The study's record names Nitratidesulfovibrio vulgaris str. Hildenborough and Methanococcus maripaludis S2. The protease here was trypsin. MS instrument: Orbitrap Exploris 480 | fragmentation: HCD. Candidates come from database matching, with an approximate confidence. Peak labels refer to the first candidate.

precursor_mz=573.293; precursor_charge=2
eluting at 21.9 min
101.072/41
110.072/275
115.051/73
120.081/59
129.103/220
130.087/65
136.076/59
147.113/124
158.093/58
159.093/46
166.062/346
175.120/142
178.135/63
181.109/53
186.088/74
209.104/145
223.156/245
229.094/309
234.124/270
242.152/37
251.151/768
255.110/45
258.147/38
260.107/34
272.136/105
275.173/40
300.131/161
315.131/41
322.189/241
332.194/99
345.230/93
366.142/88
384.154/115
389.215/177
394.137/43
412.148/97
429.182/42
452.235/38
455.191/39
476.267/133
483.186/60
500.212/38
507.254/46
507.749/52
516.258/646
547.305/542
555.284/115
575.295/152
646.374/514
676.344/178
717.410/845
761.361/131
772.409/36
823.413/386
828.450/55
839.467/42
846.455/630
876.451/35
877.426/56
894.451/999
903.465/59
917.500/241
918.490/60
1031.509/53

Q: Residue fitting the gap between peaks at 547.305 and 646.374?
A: The spacing of 99.069 matches valine (V), whose residue mass is 99.068.

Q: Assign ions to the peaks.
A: 175.120 -> y1+ +R; 345.230 -> y3+ +GL; 476.267 -> y4+ +M; 547.305 -> y5+ +A; 646.374 -> y6+ +V; 717.410 -> y7+ +A; 846.455 -> y8+ +E; 917.500 -> y9+ +A; 115.051 -> b2+ +GG; 229.094 -> b3+ +N; 300.131 -> b4+ +A; 500.212 -> b6+ +EA; 158.093 -> y1-NH3+; 828.450 -> y8-H2O+; 412.148 -> b5-NH3+; 483.186 -> b6-NH3+; 272.136 -> a4+; 242.152 -> AVA internal; 260.107 -> AMG internal; 315.131 -> NAE internal

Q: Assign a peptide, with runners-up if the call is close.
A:
#1 GGNAEAVAMGLR - 99%

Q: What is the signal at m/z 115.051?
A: mz=115.051; ion=b2+; description=the first 2 residues (GG), charge 1+

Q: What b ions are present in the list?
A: b2, b3, b4 and b6.

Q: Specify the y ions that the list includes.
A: y1, y3, y4, y5, y6, y7, y8 and y9.

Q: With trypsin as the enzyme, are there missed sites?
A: Zero.